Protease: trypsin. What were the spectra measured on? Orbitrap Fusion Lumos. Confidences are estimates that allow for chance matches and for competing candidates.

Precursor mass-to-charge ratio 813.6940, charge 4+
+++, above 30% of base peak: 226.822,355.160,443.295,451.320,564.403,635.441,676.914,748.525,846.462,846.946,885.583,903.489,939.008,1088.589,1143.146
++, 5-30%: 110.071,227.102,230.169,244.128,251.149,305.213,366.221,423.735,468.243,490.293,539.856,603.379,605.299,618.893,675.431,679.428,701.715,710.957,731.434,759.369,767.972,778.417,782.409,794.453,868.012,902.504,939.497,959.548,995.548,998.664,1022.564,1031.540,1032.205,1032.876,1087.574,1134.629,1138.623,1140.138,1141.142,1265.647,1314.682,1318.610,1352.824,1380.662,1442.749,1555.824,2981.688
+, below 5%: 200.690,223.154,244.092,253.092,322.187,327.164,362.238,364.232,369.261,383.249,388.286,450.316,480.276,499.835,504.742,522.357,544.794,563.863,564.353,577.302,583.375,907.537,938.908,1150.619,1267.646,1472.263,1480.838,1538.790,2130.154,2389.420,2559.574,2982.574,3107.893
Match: (tmtpro)-K(tmtpro)VLESAIANAEHN(deam)DGADIDDLK(tmtpro) (prob. 99%)
Molecular formula: C122[13C]21H234N30[15N]6O48
Bond coverage: 17 of 21
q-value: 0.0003
Neutral mass: 3250.747 Da
Order not fixed by the main ion series: V2-E4, A10-E11, G15-A16
Peak labels:
mz,ion
451.320,y(1)
564.403,y(2)
679.428,y(3)
794.453,y(4)
907.537,y(5)
1022.564,y(6)
1150.619,y(8)
1265.647,y(9)
1380.662,y(10)
759.369,y(11)²⁺
369.261,b(1)²⁺
539.856,b(4)²⁺
583.375,b(5)²⁺
618.893,b(6)²⁺
675.431,b(7)²⁺
710.957,b(8)²⁺
767.972,b(9)²⁺
868.012,b(11)²⁺
782.409,b(17)³⁺
110.071,imm. H
305.213,cleaved tag